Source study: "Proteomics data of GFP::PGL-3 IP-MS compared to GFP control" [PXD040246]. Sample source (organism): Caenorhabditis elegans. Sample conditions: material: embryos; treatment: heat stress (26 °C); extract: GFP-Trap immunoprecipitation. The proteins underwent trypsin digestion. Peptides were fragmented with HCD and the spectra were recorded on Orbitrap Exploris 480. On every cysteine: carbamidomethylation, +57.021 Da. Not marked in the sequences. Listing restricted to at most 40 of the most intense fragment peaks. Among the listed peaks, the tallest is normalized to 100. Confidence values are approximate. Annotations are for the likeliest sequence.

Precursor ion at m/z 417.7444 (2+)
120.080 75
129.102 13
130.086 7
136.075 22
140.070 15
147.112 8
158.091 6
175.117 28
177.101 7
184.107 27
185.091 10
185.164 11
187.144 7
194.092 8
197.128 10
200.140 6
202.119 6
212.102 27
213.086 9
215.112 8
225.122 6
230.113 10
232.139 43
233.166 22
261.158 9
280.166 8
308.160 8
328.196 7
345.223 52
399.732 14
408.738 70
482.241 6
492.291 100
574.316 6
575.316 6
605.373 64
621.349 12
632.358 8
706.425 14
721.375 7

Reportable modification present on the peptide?
None to report.

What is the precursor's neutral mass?
The calculation (m/z − 1.00728) × 2 returns 833.474 Da.

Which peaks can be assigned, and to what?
[(175.12, "y1"), (232.14, "y2"), (345.22, "y3"), (492.29, "y4"), (605.37, "y5"), (706.43, "y6"), (230.11, "b2"), (158.09, "y1-NH3"), (215.11, "y2-NH3"), (328.20, "y3-NH3"), (212.10, "b2-H2O"), (213.09, "b2-NH3"), (202.12, "a2"), (408.74, "parent-H2O^2"), (233.17, "int IF-CO"), (261.16, "int IF"), (120.08, "imm. F")]

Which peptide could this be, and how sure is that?
QTIFLGR
Match confidence: 95%
Lower-ranked matches: none

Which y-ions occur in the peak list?
y1, y2, y3, y4, y5 and y6.

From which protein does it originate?
Serine/threonine-protein kinase/endoribonuclease ire-1 (ire-1, Q09499), residues 164 to 170 (other genes whose proteins hold it: 1).

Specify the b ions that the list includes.
b2.

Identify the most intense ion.
The identity of the m/z 492.291 peak is y4: the last 4 residues (FLGR), charge 1+.